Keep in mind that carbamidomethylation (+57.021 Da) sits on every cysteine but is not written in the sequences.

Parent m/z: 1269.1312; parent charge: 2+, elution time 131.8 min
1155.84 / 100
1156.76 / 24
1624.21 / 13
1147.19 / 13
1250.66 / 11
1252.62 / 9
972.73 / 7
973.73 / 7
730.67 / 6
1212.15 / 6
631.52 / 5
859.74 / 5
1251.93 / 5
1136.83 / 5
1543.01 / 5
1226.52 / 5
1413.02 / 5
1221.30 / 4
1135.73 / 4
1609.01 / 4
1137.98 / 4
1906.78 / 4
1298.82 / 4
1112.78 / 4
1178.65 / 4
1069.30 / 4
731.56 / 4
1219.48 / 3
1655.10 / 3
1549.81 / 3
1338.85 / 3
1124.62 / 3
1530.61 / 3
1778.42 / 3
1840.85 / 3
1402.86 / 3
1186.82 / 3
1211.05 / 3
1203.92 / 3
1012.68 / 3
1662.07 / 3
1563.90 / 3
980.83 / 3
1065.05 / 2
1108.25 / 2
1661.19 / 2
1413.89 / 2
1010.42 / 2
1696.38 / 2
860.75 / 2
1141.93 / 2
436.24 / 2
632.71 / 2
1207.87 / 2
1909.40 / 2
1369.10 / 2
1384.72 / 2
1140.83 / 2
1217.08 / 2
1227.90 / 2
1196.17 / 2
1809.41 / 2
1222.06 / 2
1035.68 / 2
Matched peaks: y5 at 631.52 | y6 +V at 730.67 | y7 +E at 859.74 | y8 +L at 972.73 | y9 +Y at 1135.73 | y10 +Y at 1298.82 | y12 +EN[Deamidated] at 1543.01 | y19(2+) at 1155.84 | b10 at 1124.62 | b12 +N[Deamidated]Y at 1402.86 | b12-H2O at 1384.72 | b14-NH3 at 1662.07 | y5 isotope at 632.71 | y7 isotope at 860.75
Leading candidate: NIPTVNENLEN[Deamidated]YYLEVNQLEK
ID confidence: more likely than not
Close rivals: NIPTVNEN[Deamidated]LENYYLEVNQLEK (less likely); NIPTVN[Deamidated]ENLENYYLEVNQLEK (less likely)
Positional isomers that this scan does not fully resolve.
Protein: Lumican (LUM, P51884)
Location: 268-288

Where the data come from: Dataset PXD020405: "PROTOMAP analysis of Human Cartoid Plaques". Derived from Homo sapiens. Experimental condition: material: carotid atherosclerotic plaque tissue; clinical group: carotid atherosclerosis; method: SDS-PAGE in-gel tryptic digest, label-free LC-MS/MS; fraction: gel band 10. Digested with trypsin. Fragmentation was done with CID. Fragments were measured at unit resolution, so match them within 0.5 m/z.